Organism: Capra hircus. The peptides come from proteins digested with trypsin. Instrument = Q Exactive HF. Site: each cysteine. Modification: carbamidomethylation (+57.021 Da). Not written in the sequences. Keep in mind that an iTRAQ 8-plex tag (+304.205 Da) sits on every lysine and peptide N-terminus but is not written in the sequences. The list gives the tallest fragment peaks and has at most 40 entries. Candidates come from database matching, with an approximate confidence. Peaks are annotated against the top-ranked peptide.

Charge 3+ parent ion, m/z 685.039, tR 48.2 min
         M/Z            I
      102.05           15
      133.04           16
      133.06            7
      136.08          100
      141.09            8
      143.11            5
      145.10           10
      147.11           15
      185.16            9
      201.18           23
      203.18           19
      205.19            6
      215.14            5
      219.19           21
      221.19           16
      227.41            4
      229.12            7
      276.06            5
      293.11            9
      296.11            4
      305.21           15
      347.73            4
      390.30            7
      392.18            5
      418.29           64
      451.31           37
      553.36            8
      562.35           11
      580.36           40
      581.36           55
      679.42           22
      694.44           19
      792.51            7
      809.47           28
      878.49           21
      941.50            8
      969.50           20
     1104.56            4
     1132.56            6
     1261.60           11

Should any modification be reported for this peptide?
No, nothing to report.

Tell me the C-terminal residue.
Lysine, symbol K.

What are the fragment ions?
451.31 is y1, 580.36 is y2, 679.42 is y3, 792.51 is y4, 418.29 is b1, 581.36 is b2, 694.44 is b3, 809.47 is b4, 969.50 is b5, 1132.56 is b6, 1261.60 is b7, 562.35 is y2-H2O, 390.30 is a1, 553.36 is a2, 941.50 is a5, 1104.56 is a6, 229.12 is int ID, 276.06 is int DC, 293.11 is int YE, 392.18 is int YID, 102.05 is imm E, 133.04 is imm C(cam), 136.08 is imm Y, 305.21 is tag ion

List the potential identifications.
IYIDCYEIVEK, very strong, 99%